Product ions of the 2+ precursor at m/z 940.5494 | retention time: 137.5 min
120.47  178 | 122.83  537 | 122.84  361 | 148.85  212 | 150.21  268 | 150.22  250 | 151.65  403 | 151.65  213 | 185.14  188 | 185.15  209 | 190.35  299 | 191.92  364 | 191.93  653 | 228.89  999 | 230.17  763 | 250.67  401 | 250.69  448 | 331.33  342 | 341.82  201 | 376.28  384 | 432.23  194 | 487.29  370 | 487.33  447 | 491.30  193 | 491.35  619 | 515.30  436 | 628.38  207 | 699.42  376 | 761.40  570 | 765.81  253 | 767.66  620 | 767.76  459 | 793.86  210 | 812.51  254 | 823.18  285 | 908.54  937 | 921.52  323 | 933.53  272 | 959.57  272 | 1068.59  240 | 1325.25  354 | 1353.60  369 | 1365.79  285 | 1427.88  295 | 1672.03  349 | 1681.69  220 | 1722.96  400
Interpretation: (tmt)-GIDIALFSAGGSVSK(tmt) (90%)
Modifications: a TMT 6/10/11-plex tag on the N-terminus and a TMT 6/10/11-plex tag on K15 | Formula: C79[13C]8H144N18[15N]2O25 | Theoretical neutral mass: 1879.0821 Da | Error: +1.2 ppm | Intensity explained: 20% | Backbone bonds with an ion: 6 of 14 | From protein: Aspartate-semialdehyde dehydrogenase (asd, A0AAX0K5G2) | Precursor neutral mass: 1879.084 Da
Ion assignments: 376.28 [y1], 921.52 [y8], 1068.59 [y9], 1365.79 [y12], 515.30 [b3], 628.38 [b4], 699.42 [b5], 812.51 [b6], 959.57 [b7], 230.17 [cleaved tag]

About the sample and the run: The analysed material came from Lacticaseibacillus rhamnosus. Experimental condition: strain: BS-Pro-8 (KCTC 15876BP); material: bacterial vesicles (extracellular vesicles and cell-derived vesicles, pooled); method: TMT 6-plex, nano-LC C18, Orbitrap Exploris 480; tmt channels: extracellular vesicles and cell-derived vesicles. Digestion protease: trypsin. Which fragmentation method? HCD.